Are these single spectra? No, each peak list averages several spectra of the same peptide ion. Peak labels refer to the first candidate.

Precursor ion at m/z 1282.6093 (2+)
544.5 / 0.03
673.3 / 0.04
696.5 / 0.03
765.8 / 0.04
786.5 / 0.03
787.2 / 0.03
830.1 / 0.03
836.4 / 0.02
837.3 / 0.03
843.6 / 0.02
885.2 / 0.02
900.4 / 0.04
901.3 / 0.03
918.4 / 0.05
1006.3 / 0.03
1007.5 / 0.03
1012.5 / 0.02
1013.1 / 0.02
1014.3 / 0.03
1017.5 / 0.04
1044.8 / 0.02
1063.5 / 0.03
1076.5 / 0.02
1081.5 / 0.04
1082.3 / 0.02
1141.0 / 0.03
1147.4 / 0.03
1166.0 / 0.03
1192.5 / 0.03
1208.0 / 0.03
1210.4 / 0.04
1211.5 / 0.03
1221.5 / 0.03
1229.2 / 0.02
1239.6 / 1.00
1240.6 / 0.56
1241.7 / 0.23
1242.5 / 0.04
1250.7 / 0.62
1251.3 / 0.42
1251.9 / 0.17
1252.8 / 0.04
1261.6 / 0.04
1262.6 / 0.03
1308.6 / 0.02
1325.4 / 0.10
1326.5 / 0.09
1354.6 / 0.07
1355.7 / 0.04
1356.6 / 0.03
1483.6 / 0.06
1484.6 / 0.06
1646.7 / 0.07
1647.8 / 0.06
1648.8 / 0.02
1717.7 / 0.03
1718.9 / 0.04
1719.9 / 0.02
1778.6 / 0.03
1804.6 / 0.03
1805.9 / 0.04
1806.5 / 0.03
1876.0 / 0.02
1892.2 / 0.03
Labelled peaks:
673.3,y5
786.5,y6 +I
885.2,y7 +V
1014.3,y8 +E
1239.6,y10 +PK
1354.6,y11 +D
1483.6,y12 +E
1646.7,y13 +Y
1717.7,y14 +A
1876.0,y16 +AS
1076.5,y18^2 +EM(+15.99)
1141.0,y19^2 +E
918.4,b9
1081.5,b10 +Y
1210.4,b11 +E
1325.4,b12 +D
1778.6,b16
1221.5,y10-H2O
900.4,b9-H2O
1063.5,b10-H2O
1192.5,b11-H2O
901.3,b9-H2O+i
1082.3,b10+i
1211.5,b11+i
1240.6,y10+i
1326.5,b12+i
1355.7,y11+i
1484.6,y12+i
1647.8,y13+i
Hits:
- GLIEEM(+15.99)ASAYEDPKEVIEFYSK (0.99)
Modifications: oxidation on M6
Chemical formula: C115H174N24O40S
Calculated monoisotopic mass: 2563.2040 Da
Explained intensity: 53%
Backbone bonds with an ion: 12 of 21

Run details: This sample is of Escherichia coli origin. Fragmentation method: CID. Expect fragment mass errors of up to 0.5 m/z.